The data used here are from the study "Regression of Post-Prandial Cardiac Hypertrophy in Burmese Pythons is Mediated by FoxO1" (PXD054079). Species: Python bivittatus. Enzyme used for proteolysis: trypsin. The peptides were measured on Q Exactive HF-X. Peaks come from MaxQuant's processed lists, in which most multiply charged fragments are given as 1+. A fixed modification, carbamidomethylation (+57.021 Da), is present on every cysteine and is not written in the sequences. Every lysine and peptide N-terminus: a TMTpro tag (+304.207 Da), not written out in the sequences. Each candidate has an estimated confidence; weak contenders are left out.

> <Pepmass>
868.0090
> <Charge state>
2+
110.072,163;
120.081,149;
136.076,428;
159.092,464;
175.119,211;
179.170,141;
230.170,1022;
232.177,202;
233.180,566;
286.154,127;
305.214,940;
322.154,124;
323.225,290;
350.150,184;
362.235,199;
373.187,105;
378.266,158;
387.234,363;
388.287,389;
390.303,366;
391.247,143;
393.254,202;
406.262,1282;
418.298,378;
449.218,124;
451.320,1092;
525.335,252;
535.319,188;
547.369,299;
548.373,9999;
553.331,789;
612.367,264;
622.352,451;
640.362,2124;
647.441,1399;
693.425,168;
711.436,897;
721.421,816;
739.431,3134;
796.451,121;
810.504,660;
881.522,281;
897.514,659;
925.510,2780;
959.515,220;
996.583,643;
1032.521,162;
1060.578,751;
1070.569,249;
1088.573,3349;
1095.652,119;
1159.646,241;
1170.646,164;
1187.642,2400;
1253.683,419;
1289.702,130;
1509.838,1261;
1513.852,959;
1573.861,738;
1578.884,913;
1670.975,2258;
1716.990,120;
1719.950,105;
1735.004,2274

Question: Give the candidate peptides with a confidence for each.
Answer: TFSVWYVPK, 0.99

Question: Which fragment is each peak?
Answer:
F immonium	120.081
Y immonium	136.076
W immonium	159.092
internal VW	286.154
whole tag	305.214
internal WY-CO	322.154
internal WY	350.150
internal SVW	373.187
a1	378.266
b1	406.262
internal VWY	449.218
y1	451.320
a2	525.335
b2-H2O	535.319
y2	548.373
b2	553.331
a3	612.367
b3-H2O	622.352
b3	640.362
y3	647.441
a4	711.436
b4-H2O	721.421
b4	739.431
y4	810.504
a5	897.514
b5	925.510
y5	996.583
a6	1060.578
b6-H2O	1070.569
b6	1088.573
y6	1095.652
a7	1159.646
b7	1187.642
parent	1735.004

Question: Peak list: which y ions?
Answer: y1, y2, y3, y4, y5 and y6.

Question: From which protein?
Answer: Filamin-A isoform X1 (FLNA, A0A9F2N943), residues 348 to 356.

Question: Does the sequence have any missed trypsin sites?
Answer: None present.

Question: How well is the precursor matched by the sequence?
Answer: +1.9 ppm, based on a calculated m/z of 868.0074.